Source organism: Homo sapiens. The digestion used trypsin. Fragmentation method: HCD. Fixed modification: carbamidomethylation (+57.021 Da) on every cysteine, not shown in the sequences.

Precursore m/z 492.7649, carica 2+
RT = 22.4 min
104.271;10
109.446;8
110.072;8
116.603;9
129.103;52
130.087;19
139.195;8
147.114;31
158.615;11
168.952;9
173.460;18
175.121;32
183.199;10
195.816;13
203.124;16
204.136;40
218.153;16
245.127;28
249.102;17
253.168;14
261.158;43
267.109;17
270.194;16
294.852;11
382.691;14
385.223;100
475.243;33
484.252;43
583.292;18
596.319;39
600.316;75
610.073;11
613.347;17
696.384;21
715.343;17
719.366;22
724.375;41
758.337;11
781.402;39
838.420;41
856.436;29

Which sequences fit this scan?
IRDPNQGGK (high, 99%)

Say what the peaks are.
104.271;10 unknown
109.446;8 unknown
110.072;8 unknown
116.603;9 unknown
129.103;52 y1-H2O
130.087;19 y1-NH3
139.195;8 unknown
147.114;31 y1
158.615;11 unknown
168.952;9 unknown
173.460;18 unknown
175.121;32 unknown
183.199;10 unknown
195.816;13 unknown
203.124;16 unknown
204.136;40 y2
218.153;16 unknown
245.127;28 unknown
249.102;17 unknown
253.168;14 b2-NH3
261.158;43 y3
267.109;17 unknown
270.194;16 b2
294.852;11 unknown
382.691;14 b7-NH3++
385.223;100 b3
475.243;33 unknown
484.252;43 precursor-NH3++
583.292;18 y6-NH3
596.319;39 b5
600.316;75 y6
610.073;11 unknown
613.347;17 unknown
696.384;21 a6
715.343;17 y7
719.366;22 unknown
724.375;41 b6
758.337;11 unknown
781.402;39 b7
838.420;41 b8
856.436;29 unknown

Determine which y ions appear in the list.
y1, y2, y3, y6 and y7.

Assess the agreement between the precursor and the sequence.
Theoretical m/z = 492.7647, thus error = +0.4 ppm.